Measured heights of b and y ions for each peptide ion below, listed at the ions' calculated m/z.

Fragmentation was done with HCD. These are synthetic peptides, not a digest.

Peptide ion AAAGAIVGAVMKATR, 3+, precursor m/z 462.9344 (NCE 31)
(143.08; 73) "b_2+"
(175.12; 9) "y_1+"
(214.12; 11) "b_3+"
(271.14; 16) "b_4+"
(276.17; 4) "y_2+"
(303.67; 2) "y_5++"
(342.18; 6) "b_5+"
(347.20; 10) "y_3+"
(353.21; 4) "y_6++"
(388.73; 6) "y_7++"
(417.24; 48) "y_8++"
(466.77; 96) "y_9++"
(475.30; 13) "y_4+"
(523.31; 42) "y_10++"
(558.83; 22) "y_11++"
(587.34; 62) "y_12++"
(606.34; 30) "y_5+"
(622.86; 48) "y_13++"
(658.38; 6) "y_14++"
(705.41; 19) "y_6+"
(776.44; 14) "y_7+"
(833.47; 100) "y_8+"
(932.53; 52) "y_9+"
(1045.62; 3) "y_10+"
(1173.68; 1) "y_12+"

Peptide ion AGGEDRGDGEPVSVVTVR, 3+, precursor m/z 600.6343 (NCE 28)
(129.07; 4) "b_2+"
(175.12; 4) "y_1+"
(186.09; 2) "b_3+"
(274.19; 1) "y_2+"
(287.19; 1) "y_5++"
(315.13; 1) "b_4+"
(375.24; 10) "y_3+"
(379.66; 1) "b_8++"
(408.17; 1) "b_9++"
(428.77; 47) "y_8++"
(472.69; 9) "b_10++"
(474.30; 30) "y_4+"
(521.22; 32) "b_11++"
(570.75; 7) "b_12++"
(573.37; 16) "y_5+"
(586.26; 2) "b_6+"
(614.27; 4) "b_13++"
(660.40; 100) "y_6+"
(743.39; 2) "y_14++"
(758.31; 8) "b_8+"
(759.47; 15) "y_7+"
(807.91; 1) "y_15++"
(815.33; 7) "b_9+"
(836.42; 6) "y_16++"
(856.53; 28) "y_8+"
(864.93; 7) "y_17++"
(944.37; 87) "b_10+"
(1140.49; 5) "b_12+"
(1227.52; 1) "b_13+"

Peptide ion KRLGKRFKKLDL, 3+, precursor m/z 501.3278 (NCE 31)
(132.10; 35) "y_1+"
(247.13; 66) "y_2+"
(370.26; 17) "b_6++"
(507.84; 26) "b_8++"
(571.89; 100) "b_9++"
(609.39; 21) "y_10++"
(628.43; 98) "b_10++"
(685.94; 94) "b_11++"

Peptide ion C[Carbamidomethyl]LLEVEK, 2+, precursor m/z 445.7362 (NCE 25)
(147.11; 10) "y_1+"
(274.12; 28) "b_2+"
(276.16; 9) "y_2+"
(309.18; 3) "y_5++"
(365.72; 1) "y_6++"
(375.22; 12) "y_3+"
(387.21; 7) "b_3+"
(504.27; 23) "y_4+"
(516.25; 5) "b_4+"
(615.32; 2) "b_5+"
(617.35; 100) "y_5+"
(730.43; 15) "y_6+"
(744.36; 2) "b_6+"

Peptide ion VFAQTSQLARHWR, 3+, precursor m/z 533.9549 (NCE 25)
(175.12; 1) "y_1+"
(247.14; 15) "b_2+"
(318.18; 3) "b_3+"
(419.74; 1) "y_6++"
(446.24; 2) "b_4+"
(483.77; 1) "y_7++"
(527.29; 4) "y_8++"
(577.81; 13) "y_9++"
(641.84; 19) "y_10++"
(677.36; 100) "y_11++"
(750.89; 22) "y_12++"

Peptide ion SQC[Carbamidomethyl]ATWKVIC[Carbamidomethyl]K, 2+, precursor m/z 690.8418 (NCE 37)
(147.11; 53) "y_1+"
(216.10; 81) "b_2+"
(307.14; 100) "y_2+"
(376.13; 29) "b_3+"
(420.23; 33) "y_3+"
(519.30; 24) "y_4+"
(583.30; 11) "y_9++"
(647.39; 8) "y_5+"
(833.47; 8) "y_6+"
(934.52; 9) "y_7+"
(961.46; 14) "b_8+"
(1005.55; 12) "y_8+"
(1165.59; 13) "y_9+"